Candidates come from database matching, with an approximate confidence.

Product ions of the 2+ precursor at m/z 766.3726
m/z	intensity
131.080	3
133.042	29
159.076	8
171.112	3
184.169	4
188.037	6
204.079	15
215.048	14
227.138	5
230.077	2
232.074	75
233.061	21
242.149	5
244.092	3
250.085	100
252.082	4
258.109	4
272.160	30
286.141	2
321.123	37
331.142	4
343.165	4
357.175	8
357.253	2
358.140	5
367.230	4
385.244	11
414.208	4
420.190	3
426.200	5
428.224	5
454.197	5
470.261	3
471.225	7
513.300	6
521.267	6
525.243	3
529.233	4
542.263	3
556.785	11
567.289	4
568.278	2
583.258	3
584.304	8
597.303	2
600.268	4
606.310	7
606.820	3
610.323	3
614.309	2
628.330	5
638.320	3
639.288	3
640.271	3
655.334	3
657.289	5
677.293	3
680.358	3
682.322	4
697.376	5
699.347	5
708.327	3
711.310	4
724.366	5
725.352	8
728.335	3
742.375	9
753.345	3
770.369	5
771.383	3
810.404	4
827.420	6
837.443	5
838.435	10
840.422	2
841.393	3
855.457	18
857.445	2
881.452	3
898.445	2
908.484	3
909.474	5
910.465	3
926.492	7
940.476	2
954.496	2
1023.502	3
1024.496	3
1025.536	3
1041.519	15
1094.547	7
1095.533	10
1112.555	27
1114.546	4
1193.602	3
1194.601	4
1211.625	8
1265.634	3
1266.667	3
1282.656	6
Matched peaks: 250.085 -> y(2) +C[+57.0215]A, 321.123 -> y(3) +A, 420.190 -> y(4) +V, 677.293 -> y(7) +ADA, 159.076 -> b(2) +SA, 272.160 -> b(3) +L, 385.244 -> b(4) +L, 513.300 -> b(5) +Q, 628.330 -> b(6) +D, 742.375 -> b(7) +N, 855.457 -> b(8) +I, 926.492 -> b(9) +A, 1041.519 -> b(10) +D, 1112.555 -> b(11) +A, 1211.625 -> b(12) +V, 1282.656 -> b(13) +A, 232.074 -> y(2)-H2O, 367.230 -> b(4)-H2O, 610.323 -> b(6)-H2O, 724.366 -> b(7)-H2O, 725.352 -> b(7)-NH3, 837.443 -> b(8)-H2O, 838.435 -> b(8)-NH3, 908.484 -> b(9)-H2O, 909.474 -> b(9)-NH3, 1023.502 -> b(10)-H2O, 1024.496 -> b(10)-NH3, 1094.547 -> b(11)-H2O, 1095.533 -> b(11)-NH3, 1194.601 -> b(12)-NH3, 1265.634 -> b(13)-NH3, 131.080 -> a(2), 171.112 -> internal AV, 230.077 -> internal DN, 242.149 -> internal LQ, 244.092 -> internal QD, 258.109 -> internal ADA, 286.141 -> internal DAV, 331.142 -> internal VAC[+57.0215], 357.175 -> internal LQD, 470.261 -> internal LLQD, 133.042 -> imm. C(cam)
Top candidate: SALLQDNIADAVAC[+57.0215]A
Confidence: 99%
Could also be: n/a
Modifications: carbamidomethylation on C14
Calculated monoisotopic mass: 1530.7348 Da
Explained intensity: 66%
Bond coverage: 12 of 14
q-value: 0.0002
From protein: Lysozyme C (LYZ, P61626)
Species: Homo sapiens
Neutral mass: 1530.731 Da
Order not fixed by the main ion series: S1-A2, C14-A15

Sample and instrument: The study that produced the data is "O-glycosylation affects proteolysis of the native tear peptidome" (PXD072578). The specimen is from Homo sapiens. Conditions of this sample: material: tear fluid; extract: endogenous peptides (10 kDa filtrate). Digestion enzyme: none used. Fragmentation by HCD; spectra measured on Orbitrap Eclipse.